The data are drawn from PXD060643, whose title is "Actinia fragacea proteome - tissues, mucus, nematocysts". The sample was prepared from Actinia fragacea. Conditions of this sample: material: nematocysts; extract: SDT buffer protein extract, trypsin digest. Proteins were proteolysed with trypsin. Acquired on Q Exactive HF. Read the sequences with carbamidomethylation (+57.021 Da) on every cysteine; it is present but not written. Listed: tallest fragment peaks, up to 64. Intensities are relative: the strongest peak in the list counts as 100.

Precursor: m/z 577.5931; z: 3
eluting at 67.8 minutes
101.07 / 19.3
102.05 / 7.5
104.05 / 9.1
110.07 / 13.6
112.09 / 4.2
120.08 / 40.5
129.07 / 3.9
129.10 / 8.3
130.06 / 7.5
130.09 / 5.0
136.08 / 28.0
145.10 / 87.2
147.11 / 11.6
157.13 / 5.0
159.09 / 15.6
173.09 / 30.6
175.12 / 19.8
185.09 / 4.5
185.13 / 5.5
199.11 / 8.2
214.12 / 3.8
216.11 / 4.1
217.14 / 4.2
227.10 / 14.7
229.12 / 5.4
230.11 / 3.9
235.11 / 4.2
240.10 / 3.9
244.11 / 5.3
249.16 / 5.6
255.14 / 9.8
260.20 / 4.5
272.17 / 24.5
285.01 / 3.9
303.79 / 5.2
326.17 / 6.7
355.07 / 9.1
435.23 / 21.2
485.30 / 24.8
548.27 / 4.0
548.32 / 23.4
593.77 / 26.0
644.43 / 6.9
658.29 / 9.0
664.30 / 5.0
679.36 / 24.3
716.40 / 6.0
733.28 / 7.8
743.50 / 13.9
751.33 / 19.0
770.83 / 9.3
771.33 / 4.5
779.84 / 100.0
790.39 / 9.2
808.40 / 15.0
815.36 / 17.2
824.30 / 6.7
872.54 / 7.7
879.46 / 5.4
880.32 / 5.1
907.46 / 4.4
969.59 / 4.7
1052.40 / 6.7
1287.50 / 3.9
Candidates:
1) TAGWEPCVEMLYPR + a sodium ion in place of a proton (+21.982 Da) (site open), 0.90
Neutral mass: 1729.757 Da
Peak annotations: y1 175.12, y2 272.17, y3 435.23, y4 548.32, y5 679.36, y6 808.40, y7 907.46, y10++ 658.29, y11++ 751.33, y12++ 779.84, y13++ 815.36, b2 173.09, b3 230.11, b7 824.30, b9 1052.40, y2-NH3 255.14, y6-H2O 790.39, y12-H2O++ 770.83, y12-NH3++ 771.33, a2 145.10, int(AG-CO) 101.07, int(AG) 129.07, int(GW-CO) 216.11, int(VE) 229.12, int(GW) 244.11, imm(E) 102.05, imm(M) 104.05, imm(R-NH3) 112.09, imm(Y) 136.08, imm(W) 159.09